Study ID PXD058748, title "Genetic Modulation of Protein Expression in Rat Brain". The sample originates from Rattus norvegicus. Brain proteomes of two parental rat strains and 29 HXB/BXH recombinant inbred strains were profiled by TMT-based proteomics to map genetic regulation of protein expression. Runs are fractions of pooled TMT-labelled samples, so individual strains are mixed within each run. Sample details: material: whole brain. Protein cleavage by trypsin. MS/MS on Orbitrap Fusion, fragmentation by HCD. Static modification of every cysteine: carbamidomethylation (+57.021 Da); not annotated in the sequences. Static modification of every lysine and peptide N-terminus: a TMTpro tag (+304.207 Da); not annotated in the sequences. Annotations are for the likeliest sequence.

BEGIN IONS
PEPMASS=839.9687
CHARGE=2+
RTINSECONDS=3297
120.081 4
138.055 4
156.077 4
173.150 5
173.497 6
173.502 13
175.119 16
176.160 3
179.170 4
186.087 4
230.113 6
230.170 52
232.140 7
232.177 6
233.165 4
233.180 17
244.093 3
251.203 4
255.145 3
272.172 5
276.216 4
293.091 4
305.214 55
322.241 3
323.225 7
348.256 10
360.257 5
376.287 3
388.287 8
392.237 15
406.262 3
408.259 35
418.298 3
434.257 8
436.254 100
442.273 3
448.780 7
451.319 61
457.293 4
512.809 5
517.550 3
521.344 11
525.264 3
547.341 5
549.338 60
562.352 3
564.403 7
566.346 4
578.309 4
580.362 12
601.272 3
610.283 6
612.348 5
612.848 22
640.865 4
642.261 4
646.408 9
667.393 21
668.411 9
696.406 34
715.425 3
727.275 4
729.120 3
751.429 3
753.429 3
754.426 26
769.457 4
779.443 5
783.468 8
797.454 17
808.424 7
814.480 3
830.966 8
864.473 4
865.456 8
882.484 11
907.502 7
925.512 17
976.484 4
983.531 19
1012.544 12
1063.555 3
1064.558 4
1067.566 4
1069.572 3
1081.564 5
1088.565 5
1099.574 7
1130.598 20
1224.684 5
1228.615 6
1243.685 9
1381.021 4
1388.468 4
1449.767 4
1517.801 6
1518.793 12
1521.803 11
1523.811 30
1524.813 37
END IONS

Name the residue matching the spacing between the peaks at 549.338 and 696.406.
Measured gap 147.068 versus residue mass 147.068: a match to phenylalanine (F).

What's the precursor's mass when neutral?
M = (m/z − 1.00728) × 2 = 1677.923 Da.

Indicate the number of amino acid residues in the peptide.
The peptide has 9 residues.

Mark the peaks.
F immonium = 120.081; internal-TQ = 230.113; whole tag = 305.214; a1 = 408.259; b1 = 436.254; y1 = 451.319; a2 = 521.344; b2 = 549.338; y2-H2O = 562.352; y2 = 580.362; y3 = 667.393; a3 = 668.411; b3 = 696.406; y4 = 754.426; a4 = 769.457; b4-H2O = 779.443; b4 = 797.454; prec-H2O++ = 830.966; y5-H2O = 864.473; y5-NH3 = 865.456; y5 = 882.484; b5-H2O = 907.502; b5 = 925.512; y6 = 983.531; b6 = 1012.544; b7-H2O = 1081.564; b7 = 1099.574; y7 = 1130.598; b8 = 1228.615; y8 = 1243.685

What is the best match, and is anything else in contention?
- MIFTQSSEK (secure)

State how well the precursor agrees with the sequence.
-1.7 ppm, based on a calculated m/z of 839.9701.

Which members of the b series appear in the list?
b1, b2, b3, b4, b5, b6, b7 and b8.

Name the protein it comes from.
DCN1-like protein (Dcun1d1, A0A8I5ZYZ4), residues 31 to 39; it is shared, with other genes numbering 1.